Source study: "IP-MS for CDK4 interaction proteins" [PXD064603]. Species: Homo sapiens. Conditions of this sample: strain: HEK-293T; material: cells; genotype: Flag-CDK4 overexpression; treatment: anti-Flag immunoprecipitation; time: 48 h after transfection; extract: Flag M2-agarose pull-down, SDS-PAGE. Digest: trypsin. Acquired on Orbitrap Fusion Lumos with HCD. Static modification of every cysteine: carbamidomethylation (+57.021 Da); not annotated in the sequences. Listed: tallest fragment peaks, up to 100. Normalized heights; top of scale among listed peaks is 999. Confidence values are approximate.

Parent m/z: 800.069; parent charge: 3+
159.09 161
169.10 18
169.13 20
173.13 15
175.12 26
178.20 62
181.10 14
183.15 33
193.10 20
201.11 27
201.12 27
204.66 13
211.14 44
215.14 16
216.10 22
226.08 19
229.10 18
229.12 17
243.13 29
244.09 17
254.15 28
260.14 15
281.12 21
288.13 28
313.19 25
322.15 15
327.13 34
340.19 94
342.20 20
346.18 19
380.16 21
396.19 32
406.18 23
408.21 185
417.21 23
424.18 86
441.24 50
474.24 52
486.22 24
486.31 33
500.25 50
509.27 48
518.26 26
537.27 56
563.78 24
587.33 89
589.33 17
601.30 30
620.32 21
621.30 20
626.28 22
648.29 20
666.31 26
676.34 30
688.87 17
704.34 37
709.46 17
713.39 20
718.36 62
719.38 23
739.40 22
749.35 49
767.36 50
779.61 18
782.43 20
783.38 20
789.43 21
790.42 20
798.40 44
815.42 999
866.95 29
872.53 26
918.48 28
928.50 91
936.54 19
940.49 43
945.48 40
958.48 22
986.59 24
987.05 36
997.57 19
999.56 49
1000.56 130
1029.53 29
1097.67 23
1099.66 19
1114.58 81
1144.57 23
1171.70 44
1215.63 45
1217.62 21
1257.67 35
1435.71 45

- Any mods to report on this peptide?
  Yes. To report: cyclisation to pyroglutamate on the N-terminus.

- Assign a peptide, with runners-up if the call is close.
  1. (-17.03)-QNTPLETPVGYTWIPMLQNGR, almost certain

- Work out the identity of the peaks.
  175.12: y1
346.18: y3
474.24: y4
587.33: y5
718.36: y6
815.42: y7
408.21: y7(2+)
928.50: y8
1114.58: y9
1215.63: y10
1435.71: y12
866.95: y15(2+)
226.08: b2
327.13: b3
424.18: b4
537.27: b5
666.31: b6
767.36: b7
798.40: y7-17
406.18: b4-18
648.29: b6-18
749.35: b7-18
945.48: b9-18
396.19: a4
509.27: a5
183.15: internal PL-28
211.14: internal PL
215.14: internal LE-28
216.10: internal NT
243.13: internal LE
254.15: internal PVG
260.14: internal TW-28
288.13: internal TW
340.19: internal PLE
417.21: internal PVGY
441.24: internal TPLE
518.26: internal PVGYT
704.34: internal PVGYTW
159.09: Imm-W

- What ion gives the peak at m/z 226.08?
  m/z 226.08 is labelled b2, which refers to the first 2 residues (QN), charge 1+.

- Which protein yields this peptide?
  Dedicator of cytokinesis protein 7 (DOCK7, Q96N67), residues 659 to 679.